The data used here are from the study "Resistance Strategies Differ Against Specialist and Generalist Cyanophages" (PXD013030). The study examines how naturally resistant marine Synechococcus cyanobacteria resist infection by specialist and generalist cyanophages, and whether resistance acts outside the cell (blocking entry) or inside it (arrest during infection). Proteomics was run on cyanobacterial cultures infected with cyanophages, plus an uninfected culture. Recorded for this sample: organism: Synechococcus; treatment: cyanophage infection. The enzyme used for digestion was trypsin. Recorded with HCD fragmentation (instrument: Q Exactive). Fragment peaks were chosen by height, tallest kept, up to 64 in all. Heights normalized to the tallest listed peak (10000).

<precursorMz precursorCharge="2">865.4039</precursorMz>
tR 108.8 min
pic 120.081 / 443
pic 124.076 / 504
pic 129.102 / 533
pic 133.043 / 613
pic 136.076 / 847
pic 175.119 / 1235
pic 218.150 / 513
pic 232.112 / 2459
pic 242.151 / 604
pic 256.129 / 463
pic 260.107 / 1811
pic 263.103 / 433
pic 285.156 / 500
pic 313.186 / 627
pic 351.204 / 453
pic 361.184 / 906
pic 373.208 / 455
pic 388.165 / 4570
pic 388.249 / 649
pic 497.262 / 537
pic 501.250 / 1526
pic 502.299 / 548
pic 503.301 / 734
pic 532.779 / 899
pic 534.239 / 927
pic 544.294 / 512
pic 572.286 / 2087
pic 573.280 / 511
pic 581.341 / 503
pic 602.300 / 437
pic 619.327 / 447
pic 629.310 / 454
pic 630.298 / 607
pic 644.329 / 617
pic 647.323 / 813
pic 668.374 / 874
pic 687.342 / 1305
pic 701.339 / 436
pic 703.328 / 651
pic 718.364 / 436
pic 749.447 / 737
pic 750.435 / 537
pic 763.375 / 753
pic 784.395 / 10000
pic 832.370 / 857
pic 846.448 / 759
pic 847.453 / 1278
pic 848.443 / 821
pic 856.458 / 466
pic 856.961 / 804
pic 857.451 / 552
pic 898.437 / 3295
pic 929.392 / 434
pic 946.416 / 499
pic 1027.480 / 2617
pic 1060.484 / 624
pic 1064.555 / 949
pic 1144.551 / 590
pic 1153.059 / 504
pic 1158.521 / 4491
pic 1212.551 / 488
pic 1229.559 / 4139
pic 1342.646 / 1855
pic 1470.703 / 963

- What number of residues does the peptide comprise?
  Number of residues: 15.

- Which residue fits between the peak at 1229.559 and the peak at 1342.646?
  The gap comes to 113.087. The residue that fits is leucine or isoleucine (L/I), residue mass 113.084.

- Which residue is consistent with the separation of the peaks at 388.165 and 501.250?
  Delta = 113.085; match: leucine or isoleucine (L/I) (residue mass 113.084).

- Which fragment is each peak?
  133.04  a1
175.12  y1
232.11  a2
242.15  internal QL
260.11  b2
313.19  internal QLA
361.18  y3
388.17  b3
501.25  b4
544.29  a5
572.29  b5
687.34  y6
703.33  b6
784.40  y7
832.37  b7
898.44  y8
929.39  b8-NH3
946.42  b8
1027.48  y9
1158.52  y10
1229.56  y11
1342.65  y12
1470.70  y13

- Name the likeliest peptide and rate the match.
  C[Carbamidomethyl]VQLAMENPPTQGER
Assignment confidence: 0.99

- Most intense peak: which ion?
  m/z 784.395 is labelled y7, which refers to the last 7 residues (PPTQGER), charge 1+.

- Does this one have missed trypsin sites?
  Zero.